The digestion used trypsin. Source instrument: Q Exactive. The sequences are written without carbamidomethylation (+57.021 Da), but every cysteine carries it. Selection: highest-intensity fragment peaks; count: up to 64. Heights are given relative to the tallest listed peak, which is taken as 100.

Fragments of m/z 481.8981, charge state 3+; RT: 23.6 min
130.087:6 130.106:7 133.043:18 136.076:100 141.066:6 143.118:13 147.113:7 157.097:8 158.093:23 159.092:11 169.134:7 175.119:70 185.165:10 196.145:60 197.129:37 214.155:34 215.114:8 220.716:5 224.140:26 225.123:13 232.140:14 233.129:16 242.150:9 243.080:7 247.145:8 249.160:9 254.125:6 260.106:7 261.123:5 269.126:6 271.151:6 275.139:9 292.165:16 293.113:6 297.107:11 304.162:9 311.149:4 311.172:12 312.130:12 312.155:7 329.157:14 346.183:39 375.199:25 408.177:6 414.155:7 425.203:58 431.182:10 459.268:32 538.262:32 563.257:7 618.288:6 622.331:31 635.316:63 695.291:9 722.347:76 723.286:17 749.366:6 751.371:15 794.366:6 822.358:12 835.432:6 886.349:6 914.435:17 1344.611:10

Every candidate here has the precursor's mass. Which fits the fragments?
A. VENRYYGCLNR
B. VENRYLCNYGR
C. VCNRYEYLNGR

C fits best.

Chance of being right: 0.99
Fragment assignments: imm. C(cam) (133.043), imm. Y (136.076), y1-NH3 (158.093), y1 (175.119), y2-NH3 (215.114), y2 (232.140), b2 (260.106), y3-NH3 (329.157), y3 (346.183), internal CNR (431.182), y4 (459.268), internal NRYE (563.257), y5 (622.331), y6 (751.371), a6 (794.366), b6 (822.358), y7 (914.435), y10 (1344.611)
Further peaks fit a co-eluting peptide: QLSPYAER (2+), giving b2 (242.150), y2 (304.162), y3 (375.199), y4 (538.262), y5 (635.316), y6 (722.347), y7 (835.432)